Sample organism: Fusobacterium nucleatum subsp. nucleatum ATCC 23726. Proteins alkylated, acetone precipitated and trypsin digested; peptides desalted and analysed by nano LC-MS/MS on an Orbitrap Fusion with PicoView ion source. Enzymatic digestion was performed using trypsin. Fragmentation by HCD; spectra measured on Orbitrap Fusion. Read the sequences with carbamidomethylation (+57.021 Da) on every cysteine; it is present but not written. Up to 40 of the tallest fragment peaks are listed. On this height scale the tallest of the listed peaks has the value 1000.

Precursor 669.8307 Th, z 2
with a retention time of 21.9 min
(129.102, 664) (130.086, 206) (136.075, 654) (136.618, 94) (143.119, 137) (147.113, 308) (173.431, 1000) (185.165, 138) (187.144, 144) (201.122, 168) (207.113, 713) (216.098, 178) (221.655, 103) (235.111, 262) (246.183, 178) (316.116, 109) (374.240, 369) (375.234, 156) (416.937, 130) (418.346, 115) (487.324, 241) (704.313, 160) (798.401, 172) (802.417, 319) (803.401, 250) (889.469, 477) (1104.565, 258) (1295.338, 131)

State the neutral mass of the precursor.
M = (m/z − 1.00728) × 2 = 1337.647 Da.

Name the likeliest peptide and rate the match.
AYSQSGEELQVK 0.99

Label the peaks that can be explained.
207.113 a2+, 129.102 y1-H2O+, 136.075 immonium Y, 889.469 y8+, 374.240 y3+, 802.417 y7+, 147.113 y1+, 235.111 b2+, 1104.565 y10+, 487.324 y4+, 130.086 y1-NH3+, 216.098 int(SQ), 246.183 y2+, 316.116 int(GEE)

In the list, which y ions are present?
y1, y2, y3, y4, y7, y8 and y10.

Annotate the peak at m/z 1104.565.
The signal at m/z 1104.565 corresponds to y10+, namely the last 10 residues (SQSGEELQVK), charge 1+.